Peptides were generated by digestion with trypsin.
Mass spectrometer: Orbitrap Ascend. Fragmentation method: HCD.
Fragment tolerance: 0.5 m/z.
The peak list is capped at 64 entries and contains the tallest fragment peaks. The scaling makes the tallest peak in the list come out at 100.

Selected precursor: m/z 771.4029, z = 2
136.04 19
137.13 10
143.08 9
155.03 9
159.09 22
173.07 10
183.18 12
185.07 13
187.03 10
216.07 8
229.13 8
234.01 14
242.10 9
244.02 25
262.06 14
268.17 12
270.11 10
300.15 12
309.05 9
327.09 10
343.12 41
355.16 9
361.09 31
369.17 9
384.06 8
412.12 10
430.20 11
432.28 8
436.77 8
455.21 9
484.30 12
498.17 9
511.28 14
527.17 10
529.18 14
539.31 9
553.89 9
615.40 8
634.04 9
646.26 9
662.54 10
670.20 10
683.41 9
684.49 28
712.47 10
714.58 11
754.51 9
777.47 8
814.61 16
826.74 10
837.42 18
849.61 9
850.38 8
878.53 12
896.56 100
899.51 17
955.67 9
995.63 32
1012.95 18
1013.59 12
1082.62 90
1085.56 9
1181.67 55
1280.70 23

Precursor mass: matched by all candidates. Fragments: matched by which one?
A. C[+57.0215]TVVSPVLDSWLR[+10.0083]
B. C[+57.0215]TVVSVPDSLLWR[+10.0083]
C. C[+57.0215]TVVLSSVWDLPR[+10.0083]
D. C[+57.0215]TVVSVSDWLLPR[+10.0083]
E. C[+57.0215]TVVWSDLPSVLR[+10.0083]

The answer is B.

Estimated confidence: very high
Interpreted peaks: 896.56 y7, 1082.62 y9, 1181.67 y10, 343.12 b3-18, 995.63 y8, 361.09 b3, 684.49 y5, 244.02 b2-18, 1280.70 y11, 159.09 immonium W, 262.06 b2, 234.01 a2, 529.18 b5-18, 185.07 y1, 878.53 y7-18, 484.30 y3, 646.26 b6, 432.28 a4